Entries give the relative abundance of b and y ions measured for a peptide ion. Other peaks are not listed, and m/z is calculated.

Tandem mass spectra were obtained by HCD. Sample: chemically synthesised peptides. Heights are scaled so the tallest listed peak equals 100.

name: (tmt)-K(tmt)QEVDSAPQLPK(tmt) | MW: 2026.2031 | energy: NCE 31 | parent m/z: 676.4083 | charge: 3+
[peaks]
237.168[6] <y2++>
294.218[1] <b1++>
358.247[3] <b2++>
376.276[8] <y1>
406.266[34] <y5++>
422.768[11] <b3++>
441.784[2] <y6++>
472.302[8] <b4++>
473.328[100] <y2>
529.816[60] <b5++>
573.332[36] <b6++>
586.413[21] <y3>
587.428[7] <b1>
608.851[86] <b7++>
657.377[10] <b8++>
714.471[7] <y4>
715.487[3] <b2>
721.406[49] <b9++>
777.948[31] <b10++>
811.524[53] <y5>
844.529[2] <b3>
882.561[4] <y6>
943.598[2] <b4>
969.593[13] <y7>
1058.625[8] <b5>
1084.620[4] <y8>
1145.657[9] <b6>
1183.688[2] <y9>
1216.694[36] <b7>
1441.805[2] <b9>
1554.889[3] <b10>

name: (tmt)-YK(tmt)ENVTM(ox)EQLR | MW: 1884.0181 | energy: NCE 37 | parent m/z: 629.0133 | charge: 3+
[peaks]
175.119[100] <y1>
288.203[7] <y2>
375.749[16] <b2++>
393.234[17] <b1>
416.262[33] <y3>
440.271[42] <b3++>
497.292[80] <b4++>
545.304[14] <y4>
546.826[52] <b5++>
597.350[71] <b6++>
670.868[13] <b7++>
692.340[3] <y5>
735.389[14] <b8++>
746.903[4] <y10++>
793.387[6] <y6>
799.418[10] <b9++>
879.534[3] <b3>
993.577[6] <b4>
1006.499[3] <y8>
1092.645[3] <b5>

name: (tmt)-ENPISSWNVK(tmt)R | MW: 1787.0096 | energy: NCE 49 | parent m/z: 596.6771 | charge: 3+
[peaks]
175.119[34] <y1>
359.213[44] <b1>
466.287[1] <y5++>
473.256[100] <b2>
509.803[1] <y6++>
532.377[1] <y2>
570.308[11] <b3>
658.388[1] <y9++>
683.393[5] <b4>
745.488[1] <y4>
770.425[5] <b5>
857.457[2] <b6>
1018.600[2] <y6>
1105.632[3] <y7>
1315.768[1] <y9>

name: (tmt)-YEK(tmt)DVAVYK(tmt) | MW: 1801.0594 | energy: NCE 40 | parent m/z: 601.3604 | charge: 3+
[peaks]
376.276[34] <y1>
393.234[11] <b1>
440.271[2] <b3++>
497.784[100] <b4++>
522.276[10] <b2>
539.339[38] <y2>
547.318[25] <b5++>
582.837[48] <b6++>
632.371[18] <b7++>
638.407[19] <y3>
640.903[6] <y7++>
705.424[6] <y8++>
709.445[25] <y4>
713.903[5] <b8++>
808.513[19] <y5>
923.540[8] <y6>
994.561[10] <b4>
1093.629[4] <b5>
1164.667[10] <b6>
1263.735[4] <b7>

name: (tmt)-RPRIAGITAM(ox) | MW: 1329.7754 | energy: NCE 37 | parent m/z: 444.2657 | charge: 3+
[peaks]
166.053[67] <y1>
193.639[1] <b1++>
237.090[13] <y2>
320.216[5] <b3++>
376.758[2] <b4++>
386.271[6] <b1>
412.277[4] <b5++>
440.788[54] <b6++>
483.324[100] <b2>
497.330[32] <b7++>
547.853[41] <b8++>
583.372[15] <b9++>
880.568[4] <b6>
993.652[1] <b7>

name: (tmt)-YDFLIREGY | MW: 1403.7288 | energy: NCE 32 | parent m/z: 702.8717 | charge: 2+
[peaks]
182.081[10] <y1>
239.103[9] <y2>
368.145[3] <y3>
393.234[14] <b1>
508.260[76] <b2>
519.303[31] <b6++>
524.246[9] <y4>
583.824[14] <b7++>
612.335[10] <b8++>
637.330[8] <y5>
655.329[36] <b3>
750.414[11] <y6>
768.413[77] <b4>
881.497[34] <b5>
897.483[100] <y7>
1012.510[34] <y8>

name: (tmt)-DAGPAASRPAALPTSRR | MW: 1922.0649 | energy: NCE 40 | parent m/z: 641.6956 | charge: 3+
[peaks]
175.119[100] <y1>
308.680[2] <y5++>
331.220[2] <y2>
345.197[23] <b1>
416.234[9] <b2>
473.256[18] <b3>
478.262[20] <b8++>
484.785[5] <y9++>
570.308[3] <b4>
597.825[10] <b11++>
616.353[8] <y5>
641.346[55] <b5>
641.871[2] <y12++>
654.367[13] <b12++>
702.893[4] <b13++>
712.383[22] <b6>
729.437[2] <y6>
753.417[6] <b14++>
754.426[2] <y15++>
789.945[6] <y16++>
796.933[6] <b15++>
799.415[6] <b7>
874.984[18] <b16++>
968.564[9] <y9>
1194.643[2] <b11>
1307.727[3] <b12>
1592.859[2] <b15>

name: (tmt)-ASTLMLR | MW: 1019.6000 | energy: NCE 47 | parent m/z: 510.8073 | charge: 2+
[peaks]
175.119[100] <y1>
288.203[11] <y2>
301.207[19] <b1>
388.239[21] <b2>
419.243[9] <y3>
489.287[81] <b3>
532.328[6] <y4>
602.371[54] <b4>
720.407[7] <y6>
733.412[10] <b5>